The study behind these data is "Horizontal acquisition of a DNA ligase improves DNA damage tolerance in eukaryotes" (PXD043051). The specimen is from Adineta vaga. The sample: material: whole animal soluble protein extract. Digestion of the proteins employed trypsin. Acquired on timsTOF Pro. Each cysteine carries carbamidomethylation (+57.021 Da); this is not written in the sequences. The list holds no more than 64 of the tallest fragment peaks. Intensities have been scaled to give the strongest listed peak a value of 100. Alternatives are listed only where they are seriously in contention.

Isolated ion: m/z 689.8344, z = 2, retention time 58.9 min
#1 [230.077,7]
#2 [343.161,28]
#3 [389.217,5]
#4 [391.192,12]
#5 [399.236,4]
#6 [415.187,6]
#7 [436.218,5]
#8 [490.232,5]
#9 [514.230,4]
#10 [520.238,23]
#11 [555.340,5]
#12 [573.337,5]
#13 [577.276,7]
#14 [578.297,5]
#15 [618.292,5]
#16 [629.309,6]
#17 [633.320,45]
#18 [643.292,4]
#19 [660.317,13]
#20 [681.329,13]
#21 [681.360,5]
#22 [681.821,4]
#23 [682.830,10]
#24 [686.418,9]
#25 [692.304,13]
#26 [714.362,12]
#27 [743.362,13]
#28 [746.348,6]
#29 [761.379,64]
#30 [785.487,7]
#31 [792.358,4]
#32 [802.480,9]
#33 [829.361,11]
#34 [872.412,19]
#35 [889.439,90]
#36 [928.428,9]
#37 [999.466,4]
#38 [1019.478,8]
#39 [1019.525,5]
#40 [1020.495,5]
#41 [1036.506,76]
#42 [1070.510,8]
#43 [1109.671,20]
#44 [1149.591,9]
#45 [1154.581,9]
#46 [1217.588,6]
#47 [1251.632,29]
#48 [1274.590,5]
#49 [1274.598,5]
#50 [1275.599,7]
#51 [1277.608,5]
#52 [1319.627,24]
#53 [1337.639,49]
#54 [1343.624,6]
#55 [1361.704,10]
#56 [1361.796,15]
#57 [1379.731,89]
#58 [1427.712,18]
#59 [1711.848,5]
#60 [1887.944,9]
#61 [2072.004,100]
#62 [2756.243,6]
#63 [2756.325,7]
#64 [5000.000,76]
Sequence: NDLFQQLESER - uncertain; NDIFQQLESER - uncertain
Mass alone cannot separate the I and L versions.
Marked peaks (top candidate): {"y7+": 889.439, "y8+": 1036.506, "y6+": 761.379, "y5+": 633.320, "b3+": 343.161, "y4+": 520.238, "y7-NH3+": 872.412, "y6-H2O+": 743.362, "y3+": 391.192, "y9+": 1149.591, "y8-NH3+": 1019.478, "b2+": 230.077, "b6+": 746.348, "b5+": 618.292, "b4+": 490.232, "y7-H2O++": 436.218}
Likely interfering peptide: QAAPNIVIALAGNK, 2+, precursor 690.41. Ions: y4+ 389.217, y6+ 573.337, y7+ 686.418, y8+ 785.487, y11+ 1109.671